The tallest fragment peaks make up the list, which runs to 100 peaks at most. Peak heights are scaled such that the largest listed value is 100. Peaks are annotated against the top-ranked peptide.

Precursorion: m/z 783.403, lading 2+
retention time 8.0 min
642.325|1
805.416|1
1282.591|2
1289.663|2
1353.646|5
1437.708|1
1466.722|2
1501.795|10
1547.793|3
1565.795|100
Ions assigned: 805.42: y(7); 1282.59: y(11); 1353.65: y(12); 1466.72: y(13); 1565.80: p
Ranking:
- VLATTQM(+15.99)QSTDARK	90%
Calculated mass: 1564.7879 Da
Matched intensity: 86%
Backbone bonds with an ion: 4 of 13
Order taken from the database: T4-M7, Q8-K14

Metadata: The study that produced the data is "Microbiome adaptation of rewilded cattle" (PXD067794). The sample was taken from Bos taurus. Conditions of this sample: material: feces; setting: rewilded free-ranging herd, forest and coastal foraging; extract: microbial cell protein, in-gel tryptic digest. The peptides result from digestion with trypsin. The instrument used was timsTOF Pro.